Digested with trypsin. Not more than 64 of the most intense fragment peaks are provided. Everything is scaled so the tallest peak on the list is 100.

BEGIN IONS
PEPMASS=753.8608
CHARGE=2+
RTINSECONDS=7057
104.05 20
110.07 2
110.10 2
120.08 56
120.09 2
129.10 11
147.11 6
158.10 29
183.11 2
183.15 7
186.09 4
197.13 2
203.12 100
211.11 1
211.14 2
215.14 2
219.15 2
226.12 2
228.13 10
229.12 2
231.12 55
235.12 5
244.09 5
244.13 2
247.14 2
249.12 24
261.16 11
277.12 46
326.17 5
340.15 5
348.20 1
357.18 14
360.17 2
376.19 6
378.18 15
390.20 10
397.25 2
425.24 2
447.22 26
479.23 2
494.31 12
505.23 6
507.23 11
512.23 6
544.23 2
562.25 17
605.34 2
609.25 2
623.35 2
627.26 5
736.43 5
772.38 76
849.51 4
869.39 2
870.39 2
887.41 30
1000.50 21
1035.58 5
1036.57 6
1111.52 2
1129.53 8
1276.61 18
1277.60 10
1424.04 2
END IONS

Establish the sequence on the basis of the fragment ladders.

Precursor m/z 753.8608 at 2+ works out to 1505.707 Da neutral mass.

y ions in order from the C-terminus, measured from water plus a proton (19.018):
y1 147.11: +128.09 = K
y2 261.16: +114.05 = N
y3 390.20: +129.04 = E
y4 447.22: +57.02 = G
y5 562.25: +115.03 = D
y7 772.38: +210.13 = tentatively L/I + P, order unknown
y8 887.41: +115.03 = D
y9 1000.50: +113.09 = L/I
y10 1129.53: +129.03 = E
y11 1276.61: +147.08 = F
What remains between the final y ion and the whole peptide (MH+)? 230.10 = tentatively E + T, or M + V, order unknown

b series, read from the N-terminus, beginning at a proton (1.007):
b2 231.12: +230.11 = tentatively M + V, order unknown
b3 378.18: +147.06 = F
b4 507.23: +129.05 = E

Combined: [230.11 Da]FELD[210.13 Da]DGENK. These steps give only the mass of each gap. Leu and Ile weigh the same, so both are written L.

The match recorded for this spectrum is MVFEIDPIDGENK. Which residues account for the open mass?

MV weighs 230.109, for the gap of 230.11.
PI weighs 210.137, for the gap of 210.13.
Calculated mass 1505.707 Da; observed 1505.707 Da.

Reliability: 0.99
Interpreted peaks:
a2 203.12
y7 772.38
F immonium 120.08
b2 231.12
internal FE 277.12
y8 887.41
y4 447.22
internal FE-CO 249.12
y9 1000.50
M immonium 104.05
y11 1276.61
y5 562.25
b3 378.18
b4 507.23
y1-H2O 129.10
y2 261.16
y3 390.20
y10 1129.53
internal PI-CO 183.15
y1 147.11
internal FEID 505.23
internal PIDGE 512.23
internal VFE 376.19
internal EN 244.09
internal IDP 326.17
y2-NH3 244.13
a4 479.23
internal VF-CO 219.15
internal VF 247.14
internal PI 211.14
y8-H2O 869.39
y10-H2O 1111.52
y5-H2O 544.23
y8-NH3 870.39
internal ID 229.12
Apparently also in the isolation window: INEIDALIEPHLK (2+), giving b2 228.13, b3 357.18, y3 397.25, y4 494.31, y5 623.35, y6 736.43, y7 849.51, y9 1035.58